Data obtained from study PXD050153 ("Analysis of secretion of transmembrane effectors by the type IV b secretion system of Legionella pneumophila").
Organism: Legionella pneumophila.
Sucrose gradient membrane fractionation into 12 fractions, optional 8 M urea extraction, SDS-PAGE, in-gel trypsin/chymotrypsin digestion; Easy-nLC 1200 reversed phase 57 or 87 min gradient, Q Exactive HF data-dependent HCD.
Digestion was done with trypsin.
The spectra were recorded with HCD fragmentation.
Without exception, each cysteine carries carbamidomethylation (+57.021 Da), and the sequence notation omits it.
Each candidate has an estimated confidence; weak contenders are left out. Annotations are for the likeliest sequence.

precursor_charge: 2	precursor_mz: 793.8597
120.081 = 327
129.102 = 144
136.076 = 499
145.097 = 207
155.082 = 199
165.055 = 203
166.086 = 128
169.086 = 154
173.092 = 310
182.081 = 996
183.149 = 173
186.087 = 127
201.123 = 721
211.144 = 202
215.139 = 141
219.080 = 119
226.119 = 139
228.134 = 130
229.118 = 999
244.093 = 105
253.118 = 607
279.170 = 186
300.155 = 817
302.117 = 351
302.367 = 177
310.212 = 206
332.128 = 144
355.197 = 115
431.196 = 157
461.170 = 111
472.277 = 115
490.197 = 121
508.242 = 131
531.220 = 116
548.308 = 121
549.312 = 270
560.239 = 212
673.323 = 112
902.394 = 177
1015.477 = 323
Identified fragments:
182.081  y1 +Y
253.118  y2 +A
229.118  b2 +VE
300.155  b3 +A
431.196  b4 +M
560.239  b5 +E
673.323  b6 +L
902.394  b8 +DN
1015.477  b9 +L
508.242  y5-CH4SO
201.123  a2
145.097  internal AT-CO
155.082  internal AT-H2O
173.092  internal AT
219.080  internal M[Oxidation]A
228.134  internal NL
332.128  internal EAM
461.170  internal EAME
490.197  internal DNLM[Oxidation]
136.076  imm. Y
First choice: VEAMELDNLM[Oxidation]ATAY, probability 99%
Modifications: oxidation on M10; Molecular formula: C67H107N15O25S2; Cleavages seen: 9 of 13; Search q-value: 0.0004; Taxon: Legionella pneumophila; Measured neutral mass: 1585.705 Da; Specificity: one end was not made by the enzyme